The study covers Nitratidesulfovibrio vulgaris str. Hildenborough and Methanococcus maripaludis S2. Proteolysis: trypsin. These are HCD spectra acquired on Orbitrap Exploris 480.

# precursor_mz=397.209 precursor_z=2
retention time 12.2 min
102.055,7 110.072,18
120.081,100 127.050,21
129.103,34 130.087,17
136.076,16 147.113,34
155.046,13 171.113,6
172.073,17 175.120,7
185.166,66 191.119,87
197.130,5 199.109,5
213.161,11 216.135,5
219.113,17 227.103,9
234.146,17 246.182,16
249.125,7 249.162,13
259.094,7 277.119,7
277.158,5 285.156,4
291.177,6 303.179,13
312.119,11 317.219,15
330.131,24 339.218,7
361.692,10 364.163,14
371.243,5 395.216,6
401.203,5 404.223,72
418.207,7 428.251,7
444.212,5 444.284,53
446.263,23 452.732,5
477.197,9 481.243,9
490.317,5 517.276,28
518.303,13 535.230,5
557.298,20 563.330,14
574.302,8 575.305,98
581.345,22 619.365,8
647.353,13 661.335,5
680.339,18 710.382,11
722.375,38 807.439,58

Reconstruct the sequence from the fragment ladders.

With a charge of 2+, the precursor at m/z 397.209 amounts to 792.403 Da as a neutral molecule.

From the C-terminus, the y series, with water plus one proton (19.018) as its origin:
y1 147.113: +128.095 = K
y2 246.182: +99.069 = V
y3 317.219: +71.037 = A
y4 446.263: +129.044 = E
y5 575.305: +129.042 = E
y6 722.375: +147.070 = F
Final y -> MH+: 71.04 = A

b series | from N-terminus | start H+ (1.007):
b2 219.113: +218.106 = a mass that would fit A + F
b4 477.197: +258.084 = possibly E + E
Taking water and the last b ion from MH+ leaves 298.20 = a gap of unknown composition

The peptide matched here is AFEEAVK; its mass is calculated as 792.402 Da.

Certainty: almost certain
Interpreted peaks: y1 (147.11), y2 (246.18), y3 (317.22), y4 (446.26), y5 (575.31), y6 (722.38), y6^2+ (361.69), b2 (219.11), b4 (477.20), y1-H2O (129.10), y1-NH3 (130.09), y4-H2O (428.25), y5-H2O (557.30), a2 (191.12), int. EEA-H2O (312.12), int. EEA (330.13), imm. E (102.06), imm. F (120.08)
Looks chimeric with: IYVDAGR, charge 2, m/z 397.22; its peaks: y1 (175.12), b2 (277.16), y3 (303.18), y4 (418.21), y5 (517.28), y6 (680.34)